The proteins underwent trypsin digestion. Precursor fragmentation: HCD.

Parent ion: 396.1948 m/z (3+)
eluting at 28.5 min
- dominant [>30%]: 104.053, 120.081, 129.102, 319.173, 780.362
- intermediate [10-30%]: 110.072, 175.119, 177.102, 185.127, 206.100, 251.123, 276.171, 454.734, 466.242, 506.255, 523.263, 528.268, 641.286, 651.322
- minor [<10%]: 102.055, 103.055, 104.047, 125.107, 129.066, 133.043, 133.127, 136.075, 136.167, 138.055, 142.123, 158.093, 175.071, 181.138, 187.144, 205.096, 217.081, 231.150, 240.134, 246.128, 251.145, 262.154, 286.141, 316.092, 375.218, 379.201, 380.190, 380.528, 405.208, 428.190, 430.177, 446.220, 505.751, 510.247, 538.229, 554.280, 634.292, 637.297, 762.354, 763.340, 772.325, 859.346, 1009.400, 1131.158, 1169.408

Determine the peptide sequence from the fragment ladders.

A neutral mass of 1185.563 Da follows from the precursor at m/z 396.1948 with charge 3+.

y fragments, read from the C-terminus, starting with one water and one proton (19.018):
y1 175.119: +156.101 = R
y2 262.154: +87.035 = S
y3 319.173: +57.019 = G
y4 466.242: +147.069 = F
y5 523.263: +57.021 = G
y6 651.322: +128.059 = Q
y7 780.362: +129.040 = E
The whole peptide (MH+) lies 406.21 above the last y ion, matching unidentified residues

These singly charged ions give only part of the sequence: [406.21]EQGFGSR.

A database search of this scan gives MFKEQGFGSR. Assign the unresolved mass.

406.21 = MFK (calculated 406.204)
Total: 1185.560 Da calculated, 1185.563 Da from the precursor.

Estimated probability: 99%
Peak annotations: 175.119 (y1), 262.154 (y2), 319.173 (y3), 466.242 (y4), 523.263 (y5), 651.322 (y6), 780.362 (y7), 454.734 (y8^2), 528.268 (y9^2), 158.093 (y1-NH3), 634.292 (y6-NH3), 762.354 (y7-H2O), 763.340 (y7-NH3), 446.220 (y8-NH3^2), 251.123 (a2), 177.102 (internal-GF-CO), 205.096 (internal-GF), 276.171 (internal-FK), 102.055 (immonium E), 104.053 (immonium M), 120.081 (immonium F)